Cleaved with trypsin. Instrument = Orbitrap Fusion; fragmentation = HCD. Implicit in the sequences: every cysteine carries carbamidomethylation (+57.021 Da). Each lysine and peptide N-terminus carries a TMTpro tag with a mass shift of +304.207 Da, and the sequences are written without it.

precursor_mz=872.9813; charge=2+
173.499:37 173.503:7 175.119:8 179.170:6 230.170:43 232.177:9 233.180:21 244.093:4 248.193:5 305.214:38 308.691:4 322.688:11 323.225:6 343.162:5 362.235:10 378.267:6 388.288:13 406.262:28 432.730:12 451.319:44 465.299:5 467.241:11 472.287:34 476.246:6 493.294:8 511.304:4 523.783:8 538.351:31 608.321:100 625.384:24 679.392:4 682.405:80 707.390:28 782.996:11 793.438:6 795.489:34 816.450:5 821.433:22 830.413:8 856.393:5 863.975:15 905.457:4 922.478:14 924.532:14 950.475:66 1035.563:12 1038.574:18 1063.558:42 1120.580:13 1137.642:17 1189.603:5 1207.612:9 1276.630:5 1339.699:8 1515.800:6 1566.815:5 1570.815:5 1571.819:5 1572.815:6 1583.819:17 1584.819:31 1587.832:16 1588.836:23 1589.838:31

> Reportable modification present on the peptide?
Nope.

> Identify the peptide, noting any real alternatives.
{"TSDVNEIGSSK": "99%"}

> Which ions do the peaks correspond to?
451.319 y1 +K, 538.351 y2 +S, 625.384 y3 +S, 682.405 y4 +G, 795.489 y5 +I, 924.532 y6 +E, 1038.574 y7 +N, 1137.642 y8 +V, 1339.699 y10 +SD, 406.262 b1 +T, 493.294 b2 +S, 608.321 b3 +D, 707.390 b4 +V, 821.433 b5 +N, 950.475 b6 +E, 1063.558 b7 +I, 1120.580 b8 +G, 1207.612 b9 +S, 1189.603 b9-H2O, 1276.630 b10-H2O, 378.267 a1, 465.299 a2, 679.392 a4, 793.438 a5, 922.478 a6, 1035.563 a7, 863.975 parent-H2O^2, 244.093 int NE, 343.162 int VNE, 305.214 tag ion

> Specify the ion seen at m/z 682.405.
m/z 682.405, ion y4, the last 4 residues (GSSK), charge 1+.

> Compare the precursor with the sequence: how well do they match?
With a calculated m/z of 872.9823, the error comes to -1.1 ppm.

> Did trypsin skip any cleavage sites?
It has none.